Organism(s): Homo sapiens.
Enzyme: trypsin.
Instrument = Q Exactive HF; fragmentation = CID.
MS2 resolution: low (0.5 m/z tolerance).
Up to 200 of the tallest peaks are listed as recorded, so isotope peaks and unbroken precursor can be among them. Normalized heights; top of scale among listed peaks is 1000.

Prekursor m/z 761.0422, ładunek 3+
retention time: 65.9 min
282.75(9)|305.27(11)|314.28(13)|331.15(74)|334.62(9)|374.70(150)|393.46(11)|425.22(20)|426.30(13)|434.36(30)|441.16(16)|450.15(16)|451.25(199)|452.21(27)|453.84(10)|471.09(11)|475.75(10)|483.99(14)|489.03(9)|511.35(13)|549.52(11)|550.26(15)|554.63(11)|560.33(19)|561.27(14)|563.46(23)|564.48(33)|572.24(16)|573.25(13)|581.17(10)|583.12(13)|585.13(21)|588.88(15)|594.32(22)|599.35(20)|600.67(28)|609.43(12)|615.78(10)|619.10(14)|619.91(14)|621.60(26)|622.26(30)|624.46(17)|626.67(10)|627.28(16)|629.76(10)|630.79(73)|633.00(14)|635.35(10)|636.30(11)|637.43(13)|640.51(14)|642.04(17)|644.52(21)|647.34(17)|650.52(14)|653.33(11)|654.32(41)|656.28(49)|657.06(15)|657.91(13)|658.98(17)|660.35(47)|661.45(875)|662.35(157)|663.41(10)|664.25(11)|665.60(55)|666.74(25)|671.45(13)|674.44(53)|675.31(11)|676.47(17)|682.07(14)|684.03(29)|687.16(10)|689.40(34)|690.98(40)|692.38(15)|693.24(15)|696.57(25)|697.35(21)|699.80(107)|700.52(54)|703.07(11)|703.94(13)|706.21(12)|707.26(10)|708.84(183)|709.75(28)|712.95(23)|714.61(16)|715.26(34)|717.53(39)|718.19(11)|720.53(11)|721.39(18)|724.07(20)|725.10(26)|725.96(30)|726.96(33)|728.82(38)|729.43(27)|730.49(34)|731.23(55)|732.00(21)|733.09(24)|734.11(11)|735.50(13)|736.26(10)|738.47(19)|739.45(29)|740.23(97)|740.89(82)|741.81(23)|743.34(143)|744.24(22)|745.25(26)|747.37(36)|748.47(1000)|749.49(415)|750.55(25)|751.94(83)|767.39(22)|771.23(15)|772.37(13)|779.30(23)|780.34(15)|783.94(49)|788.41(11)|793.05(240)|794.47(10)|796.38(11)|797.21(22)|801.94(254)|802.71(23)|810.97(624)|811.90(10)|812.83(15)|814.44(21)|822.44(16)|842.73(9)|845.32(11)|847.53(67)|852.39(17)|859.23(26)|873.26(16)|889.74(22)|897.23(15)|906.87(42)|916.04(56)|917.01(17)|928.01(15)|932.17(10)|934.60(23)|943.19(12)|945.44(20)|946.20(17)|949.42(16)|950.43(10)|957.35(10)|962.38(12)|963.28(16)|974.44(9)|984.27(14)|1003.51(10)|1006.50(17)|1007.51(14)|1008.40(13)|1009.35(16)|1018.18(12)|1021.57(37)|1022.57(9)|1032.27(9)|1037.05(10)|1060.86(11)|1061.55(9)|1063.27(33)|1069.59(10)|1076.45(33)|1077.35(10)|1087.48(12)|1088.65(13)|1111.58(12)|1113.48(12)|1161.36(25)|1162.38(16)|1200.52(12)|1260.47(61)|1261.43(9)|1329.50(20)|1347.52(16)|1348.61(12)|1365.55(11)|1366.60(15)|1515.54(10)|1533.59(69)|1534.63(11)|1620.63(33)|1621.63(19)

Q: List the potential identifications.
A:
* NHSDSSTSESEVSSVSPLK[TMTpro] [firm]

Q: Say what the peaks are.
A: 374.70 y_4(2+), 451.25 y_1, 452.21 y_1 M+1, 564.48 y_2, 630.79 b_12(2+), 661.45 y_3, 662.35 y_3 M+1, 674.44 b_13(2+), 708.84 b_14-H2O(2+), 730.49 y_4-H2O, 748.47 y_4, 749.49 y_4 M+1, 767.39 b_15(2+), 801.94 b_16-H2O(2+), 810.97 b_16(2+), 847.53 y_5, 916.04 b_18(2+), 934.60 y_6, 945.44 b_9, 1021.57 y_7, 1022.57 y_7 M+1, 1161.36 b_11, 1162.38 b_11 M+1, 1260.47 b_12, 1261.43 b_12 M+1, 1329.50 b_13-H2O, 1533.59 b_15, 1534.63 b_15 M+1, 1620.63 b_16, 1621.63 b_16 M+1

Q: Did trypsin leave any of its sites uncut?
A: No missed cleavages.

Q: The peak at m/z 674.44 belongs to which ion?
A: You are looking at b_13(2+) at m/z 674.44, which corresponds to the first 13 residues (NHSDSSTSESEVS), charge 2+.

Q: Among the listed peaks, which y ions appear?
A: y1, y2, y3, y4, y5, y6 and y7.

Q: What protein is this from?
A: Serine/threonine-protein phosphatase 4 regulatory subunit 2 (PPP4R2, Q9NY27), residues 211 to 229.